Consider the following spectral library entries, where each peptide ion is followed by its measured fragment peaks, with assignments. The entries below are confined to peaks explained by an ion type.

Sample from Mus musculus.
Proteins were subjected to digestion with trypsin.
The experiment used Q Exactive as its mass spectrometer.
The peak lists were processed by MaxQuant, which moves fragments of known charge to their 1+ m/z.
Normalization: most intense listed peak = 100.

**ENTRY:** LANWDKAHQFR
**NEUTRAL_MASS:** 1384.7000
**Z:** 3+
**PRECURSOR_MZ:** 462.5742
m/z, RelativeIntensity, label
110.072, 100, imm H
120.081, 37, imm F
157.134, 70, a2
158.092, 18, y1-NH3
159.092, 46, imm W
175.119, 89, y1
185.128, 42, b2
322.188, 14, y2
393.722, 14, y6^2
587.306, 66, y4
592.785, 14, y9-NH3^2
658.342, 63, y5
786.439, 28, y6
901.462, 65, y7
1087.542, 32, y8
1201.594, 30, y9
1272.624, 40, y10
Match probability: 99%